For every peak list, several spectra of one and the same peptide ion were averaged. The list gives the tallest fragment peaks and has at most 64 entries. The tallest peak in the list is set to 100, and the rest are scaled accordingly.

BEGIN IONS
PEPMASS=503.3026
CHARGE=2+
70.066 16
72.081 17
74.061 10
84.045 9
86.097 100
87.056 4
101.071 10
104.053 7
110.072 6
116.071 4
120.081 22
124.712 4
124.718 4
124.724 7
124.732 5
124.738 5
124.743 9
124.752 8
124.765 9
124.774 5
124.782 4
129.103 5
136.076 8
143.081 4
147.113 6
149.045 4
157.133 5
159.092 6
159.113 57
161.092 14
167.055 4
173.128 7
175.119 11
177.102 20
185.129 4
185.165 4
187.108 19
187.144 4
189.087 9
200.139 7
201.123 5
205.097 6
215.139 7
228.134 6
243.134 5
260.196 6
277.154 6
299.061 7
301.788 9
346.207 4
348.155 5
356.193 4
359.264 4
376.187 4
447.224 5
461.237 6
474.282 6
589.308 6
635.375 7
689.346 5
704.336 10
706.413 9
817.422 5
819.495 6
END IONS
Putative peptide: SVIAFEVLK
Confidence: confident
Next best: none
Mods: none | Molecular formula: C48H80N10O13 | Theoretical neutral mass: 1004.5906 Da | Intensity explained: 48% | Cleavages seen: 6 of 8 | Order taken from the database: S1-V2, F5-E6
Assignments:
147.113: y1
260.196: y2
359.264: y3
635.375: y5
706.413: y6
819.495: y7
187.108: b2
129.103: y1-H2O
159.113: a2
157.133: internal IA-CO
185.129: internal IA
348.155: internal AFE
376.187: internal FEV
447.224: internal AFEV
461.237: internal IAFE
72.081: imm. V
84.045: imm. E-H2O
86.097: imm. L/I
120.081: imm. F

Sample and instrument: Sampled organism(s): Escherichia coli. Spectra were acquired by HCD fragmentation.